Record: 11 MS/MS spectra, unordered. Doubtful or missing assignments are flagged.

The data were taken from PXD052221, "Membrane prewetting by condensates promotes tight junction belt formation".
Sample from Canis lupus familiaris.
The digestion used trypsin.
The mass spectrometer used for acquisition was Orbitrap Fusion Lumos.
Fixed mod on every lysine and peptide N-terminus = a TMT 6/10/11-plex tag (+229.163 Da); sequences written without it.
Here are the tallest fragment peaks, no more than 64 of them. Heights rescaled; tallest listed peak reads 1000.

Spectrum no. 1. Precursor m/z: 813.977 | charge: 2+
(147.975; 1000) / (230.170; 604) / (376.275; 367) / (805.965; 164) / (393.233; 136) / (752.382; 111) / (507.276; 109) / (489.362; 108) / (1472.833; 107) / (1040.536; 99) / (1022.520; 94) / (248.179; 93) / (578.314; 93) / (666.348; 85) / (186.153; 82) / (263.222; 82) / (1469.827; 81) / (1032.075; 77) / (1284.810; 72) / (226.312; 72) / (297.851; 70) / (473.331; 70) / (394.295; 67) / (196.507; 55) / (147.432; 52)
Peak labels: 376.275 -> y1 +K | 489.362 -> y2 +L | 393.233 -> b1 +Y | 507.276 -> b2 +N | 578.314 -> b3 +A | 752.382 -> b5 +SS | 230.170 -> cleaved tag
Matches:
- YNASSISSVLK [probable]

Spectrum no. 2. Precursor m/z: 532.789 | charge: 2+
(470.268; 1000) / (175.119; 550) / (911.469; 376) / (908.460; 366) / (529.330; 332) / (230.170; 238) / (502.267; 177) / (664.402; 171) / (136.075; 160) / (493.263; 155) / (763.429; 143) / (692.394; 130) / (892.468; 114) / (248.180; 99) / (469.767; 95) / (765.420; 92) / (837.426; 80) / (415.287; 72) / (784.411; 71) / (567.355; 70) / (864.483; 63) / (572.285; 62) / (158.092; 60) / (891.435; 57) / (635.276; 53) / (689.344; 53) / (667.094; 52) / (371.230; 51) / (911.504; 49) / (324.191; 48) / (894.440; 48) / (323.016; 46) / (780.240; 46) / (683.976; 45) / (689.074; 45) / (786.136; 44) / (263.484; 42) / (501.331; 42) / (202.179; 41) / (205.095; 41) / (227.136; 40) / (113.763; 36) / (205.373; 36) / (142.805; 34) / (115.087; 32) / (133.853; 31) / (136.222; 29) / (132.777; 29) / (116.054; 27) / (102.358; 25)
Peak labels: no assignments
Matches: unknown

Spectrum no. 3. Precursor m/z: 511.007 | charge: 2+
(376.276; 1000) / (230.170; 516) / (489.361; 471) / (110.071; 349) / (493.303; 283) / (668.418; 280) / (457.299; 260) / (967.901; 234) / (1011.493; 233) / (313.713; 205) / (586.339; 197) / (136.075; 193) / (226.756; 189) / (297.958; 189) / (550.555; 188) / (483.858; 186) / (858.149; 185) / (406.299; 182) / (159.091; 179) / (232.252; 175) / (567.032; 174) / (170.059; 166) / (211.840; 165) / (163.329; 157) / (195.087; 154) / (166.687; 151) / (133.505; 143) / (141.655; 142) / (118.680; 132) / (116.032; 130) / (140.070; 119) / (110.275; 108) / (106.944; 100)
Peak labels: no assignments
Matches: not identified

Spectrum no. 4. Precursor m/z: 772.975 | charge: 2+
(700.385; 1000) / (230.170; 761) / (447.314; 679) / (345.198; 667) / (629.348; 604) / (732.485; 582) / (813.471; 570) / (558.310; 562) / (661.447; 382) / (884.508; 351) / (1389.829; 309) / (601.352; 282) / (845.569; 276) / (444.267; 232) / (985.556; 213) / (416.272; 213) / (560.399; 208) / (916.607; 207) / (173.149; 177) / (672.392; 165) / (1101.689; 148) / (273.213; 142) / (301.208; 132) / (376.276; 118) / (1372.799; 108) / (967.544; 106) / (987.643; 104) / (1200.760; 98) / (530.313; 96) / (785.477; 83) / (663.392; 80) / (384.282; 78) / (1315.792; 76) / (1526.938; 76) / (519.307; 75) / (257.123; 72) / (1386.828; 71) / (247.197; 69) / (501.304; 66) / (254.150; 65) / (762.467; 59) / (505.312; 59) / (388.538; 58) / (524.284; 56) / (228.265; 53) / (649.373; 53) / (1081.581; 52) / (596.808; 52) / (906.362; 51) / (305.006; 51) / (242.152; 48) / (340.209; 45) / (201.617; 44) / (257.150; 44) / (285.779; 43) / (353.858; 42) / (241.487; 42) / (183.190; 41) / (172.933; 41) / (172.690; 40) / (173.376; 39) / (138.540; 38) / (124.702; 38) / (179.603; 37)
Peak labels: no assignments
Matches: none found

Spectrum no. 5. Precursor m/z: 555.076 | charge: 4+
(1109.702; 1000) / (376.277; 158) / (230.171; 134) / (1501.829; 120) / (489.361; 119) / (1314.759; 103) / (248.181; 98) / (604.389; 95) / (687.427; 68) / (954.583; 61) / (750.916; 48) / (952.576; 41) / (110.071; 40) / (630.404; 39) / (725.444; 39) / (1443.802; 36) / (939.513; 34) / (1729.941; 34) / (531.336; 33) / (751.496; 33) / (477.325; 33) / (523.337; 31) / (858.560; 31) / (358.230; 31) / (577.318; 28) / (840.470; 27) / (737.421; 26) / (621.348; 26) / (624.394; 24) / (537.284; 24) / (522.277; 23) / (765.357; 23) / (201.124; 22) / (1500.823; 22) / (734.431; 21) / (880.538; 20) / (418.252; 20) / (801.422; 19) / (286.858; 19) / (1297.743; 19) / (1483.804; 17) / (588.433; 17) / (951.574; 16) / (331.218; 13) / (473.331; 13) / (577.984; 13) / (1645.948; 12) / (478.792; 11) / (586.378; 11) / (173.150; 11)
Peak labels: 376.277 -> y1 +K | 489.361 -> y2 +L | 604.389 -> y3 +D | 858.560 -> b3 +RKD | 286.858 -> b3 3+ | 1314.759 -> b7 | 1443.802 -> b8 +E | 1500.823 -> b9 +G | 750.916 -> b9 2+ | 586.378 -> y3-H2O | 954.583 -> b4-H2O | 1297.743 -> b7-NH3 | 1483.804 -> b9-NH3 | 230.171 -> cleaved tag
Matches:
- RKDNLNDEGIDLK [probable]

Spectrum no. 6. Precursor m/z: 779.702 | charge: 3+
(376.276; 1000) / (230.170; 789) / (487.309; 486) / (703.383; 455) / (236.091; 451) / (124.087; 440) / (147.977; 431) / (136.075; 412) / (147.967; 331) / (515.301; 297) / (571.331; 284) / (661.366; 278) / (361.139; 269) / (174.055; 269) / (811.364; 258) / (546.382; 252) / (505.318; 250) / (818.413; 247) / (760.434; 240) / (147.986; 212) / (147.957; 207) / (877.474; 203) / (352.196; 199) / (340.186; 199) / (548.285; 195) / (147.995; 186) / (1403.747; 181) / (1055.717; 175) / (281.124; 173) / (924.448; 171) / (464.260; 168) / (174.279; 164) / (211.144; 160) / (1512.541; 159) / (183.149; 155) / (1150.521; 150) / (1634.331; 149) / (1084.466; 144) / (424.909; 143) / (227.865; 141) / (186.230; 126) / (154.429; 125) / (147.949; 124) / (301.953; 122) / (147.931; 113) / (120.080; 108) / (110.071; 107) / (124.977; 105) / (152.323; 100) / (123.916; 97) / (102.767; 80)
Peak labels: no assignments
Matches: no confident match

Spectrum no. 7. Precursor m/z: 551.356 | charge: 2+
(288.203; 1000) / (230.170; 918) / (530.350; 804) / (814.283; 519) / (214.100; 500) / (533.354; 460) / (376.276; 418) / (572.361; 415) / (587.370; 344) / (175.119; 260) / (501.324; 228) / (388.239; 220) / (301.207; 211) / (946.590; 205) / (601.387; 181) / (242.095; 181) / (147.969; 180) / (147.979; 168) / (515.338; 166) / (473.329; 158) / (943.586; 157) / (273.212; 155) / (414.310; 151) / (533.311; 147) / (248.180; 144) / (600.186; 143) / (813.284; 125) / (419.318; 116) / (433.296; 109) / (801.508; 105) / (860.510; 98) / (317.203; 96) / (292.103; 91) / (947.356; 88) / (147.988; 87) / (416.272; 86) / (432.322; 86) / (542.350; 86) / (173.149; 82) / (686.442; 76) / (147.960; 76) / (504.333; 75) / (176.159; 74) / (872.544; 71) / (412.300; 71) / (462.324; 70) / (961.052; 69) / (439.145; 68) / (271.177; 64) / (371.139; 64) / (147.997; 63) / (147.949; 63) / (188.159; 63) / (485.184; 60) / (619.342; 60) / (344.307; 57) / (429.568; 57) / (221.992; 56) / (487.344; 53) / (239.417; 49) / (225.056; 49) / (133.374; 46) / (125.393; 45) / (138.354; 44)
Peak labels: 376.276 -> y1 +K | 433.296 -> y2 +G | 530.350 -> y3 +P | 601.387 -> y4 +A | 801.508 -> y6 +SL | 301.207 -> b1 +A | 388.239 -> b2 +S | 501.324 -> b3 +L | 572.361 -> b4 +A | 416.272 -> y2-NH3 | 273.212 -> a1 | 473.329 -> a3 | 542.350 -> p-H2O 2+ | 230.170 -> cleaved tag
Matches:
- ASLAPGK [probable]

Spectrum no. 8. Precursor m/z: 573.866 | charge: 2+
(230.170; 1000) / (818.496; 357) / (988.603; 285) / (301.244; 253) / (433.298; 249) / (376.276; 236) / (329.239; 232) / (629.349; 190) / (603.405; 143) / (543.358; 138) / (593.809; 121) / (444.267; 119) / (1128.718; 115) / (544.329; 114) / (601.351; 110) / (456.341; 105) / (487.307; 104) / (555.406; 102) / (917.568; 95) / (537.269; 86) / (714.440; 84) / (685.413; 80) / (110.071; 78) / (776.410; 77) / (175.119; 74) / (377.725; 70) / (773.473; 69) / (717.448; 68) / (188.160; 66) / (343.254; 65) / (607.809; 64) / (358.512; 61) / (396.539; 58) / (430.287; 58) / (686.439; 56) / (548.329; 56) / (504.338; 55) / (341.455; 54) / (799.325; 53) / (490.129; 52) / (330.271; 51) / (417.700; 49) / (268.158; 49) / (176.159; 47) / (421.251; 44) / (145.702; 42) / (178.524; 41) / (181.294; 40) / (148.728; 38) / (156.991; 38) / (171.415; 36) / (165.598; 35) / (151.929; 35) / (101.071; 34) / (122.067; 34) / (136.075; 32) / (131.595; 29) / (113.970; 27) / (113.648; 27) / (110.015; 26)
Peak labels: 376.276 -> y1 +K | 433.298 -> y2 +G | 603.405 -> y4 +GL | 717.448 -> y5 +N | 818.496 -> y6 +T | 329.239 -> b1 +V | 430.287 -> b2 +T | 544.329 -> b3 +N | 601.351 -> b4 +G | 714.440 -> b5 +L | 301.244 -> a1 | 686.439 -> a5 | 230.170 -> cleaved tag
Matches:
- VTNGLGK [probable]

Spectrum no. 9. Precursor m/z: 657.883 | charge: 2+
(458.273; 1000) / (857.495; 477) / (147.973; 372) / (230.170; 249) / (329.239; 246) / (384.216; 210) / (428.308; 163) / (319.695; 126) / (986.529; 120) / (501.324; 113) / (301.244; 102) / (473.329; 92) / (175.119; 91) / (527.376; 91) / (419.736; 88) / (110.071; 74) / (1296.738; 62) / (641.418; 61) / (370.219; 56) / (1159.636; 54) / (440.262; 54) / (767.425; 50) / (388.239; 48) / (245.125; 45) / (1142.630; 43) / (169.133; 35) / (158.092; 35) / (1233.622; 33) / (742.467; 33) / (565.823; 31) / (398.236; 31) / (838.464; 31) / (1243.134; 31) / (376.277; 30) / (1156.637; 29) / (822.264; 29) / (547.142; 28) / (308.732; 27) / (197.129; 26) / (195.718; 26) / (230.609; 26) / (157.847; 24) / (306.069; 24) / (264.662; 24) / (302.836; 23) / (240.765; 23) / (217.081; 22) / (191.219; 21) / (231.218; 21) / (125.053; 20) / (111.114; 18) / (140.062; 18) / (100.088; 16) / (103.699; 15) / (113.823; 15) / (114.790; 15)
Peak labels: 175.119 -> y1 +R | 458.273 -> y4 +PVS | 986.529 -> y9 | 329.239 -> b1 +V | 428.308 -> b2 +V | 527.376 -> b3 +V | 641.418 -> b4 +N | 742.467 -> b5 +T | 857.495 -> b6 +D | 158.092 -> y1-NH3 | 245.125 -> y2-NH3 | 440.262 -> y4-H2O | 301.244 -> a1 | 169.133 -> internal PV-CO | 197.129 -> internal PV | 217.081 -> internal TD | 230.170 -> cleaved tag
Matches:
- VVVNTDPVSR [probable]

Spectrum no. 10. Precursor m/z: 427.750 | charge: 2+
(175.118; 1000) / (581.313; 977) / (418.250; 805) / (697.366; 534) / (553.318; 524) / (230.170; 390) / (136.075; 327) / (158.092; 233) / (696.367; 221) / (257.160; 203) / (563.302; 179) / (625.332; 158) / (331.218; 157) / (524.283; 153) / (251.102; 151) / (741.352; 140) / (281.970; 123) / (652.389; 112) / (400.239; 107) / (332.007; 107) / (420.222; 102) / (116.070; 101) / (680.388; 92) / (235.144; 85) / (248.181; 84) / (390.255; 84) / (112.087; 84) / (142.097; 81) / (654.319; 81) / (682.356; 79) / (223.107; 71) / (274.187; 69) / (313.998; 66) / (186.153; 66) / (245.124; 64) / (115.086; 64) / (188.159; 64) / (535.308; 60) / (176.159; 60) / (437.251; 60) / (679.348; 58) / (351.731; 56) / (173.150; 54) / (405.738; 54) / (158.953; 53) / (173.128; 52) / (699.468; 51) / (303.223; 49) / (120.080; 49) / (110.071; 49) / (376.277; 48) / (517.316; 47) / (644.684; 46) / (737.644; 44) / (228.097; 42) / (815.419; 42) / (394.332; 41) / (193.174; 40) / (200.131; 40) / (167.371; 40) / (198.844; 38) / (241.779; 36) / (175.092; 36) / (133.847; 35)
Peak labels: no assignments
Matches: unidentified

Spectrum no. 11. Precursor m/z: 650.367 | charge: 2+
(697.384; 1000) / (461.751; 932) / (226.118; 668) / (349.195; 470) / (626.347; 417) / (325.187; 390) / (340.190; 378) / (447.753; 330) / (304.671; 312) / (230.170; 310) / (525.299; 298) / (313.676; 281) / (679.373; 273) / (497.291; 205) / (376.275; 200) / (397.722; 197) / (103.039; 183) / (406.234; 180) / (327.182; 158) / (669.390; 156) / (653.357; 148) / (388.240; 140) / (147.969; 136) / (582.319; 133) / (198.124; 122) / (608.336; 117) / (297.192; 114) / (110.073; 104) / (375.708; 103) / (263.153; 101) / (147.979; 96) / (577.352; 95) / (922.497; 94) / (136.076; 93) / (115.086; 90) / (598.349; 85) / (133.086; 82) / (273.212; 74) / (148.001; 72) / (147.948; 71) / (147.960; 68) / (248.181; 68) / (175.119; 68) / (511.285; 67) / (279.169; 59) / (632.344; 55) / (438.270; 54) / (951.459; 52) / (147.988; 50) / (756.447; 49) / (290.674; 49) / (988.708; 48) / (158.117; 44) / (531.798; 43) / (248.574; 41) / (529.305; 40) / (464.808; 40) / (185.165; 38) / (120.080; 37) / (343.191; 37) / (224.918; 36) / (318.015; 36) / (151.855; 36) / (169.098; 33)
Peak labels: no assignments
Matches: unidentified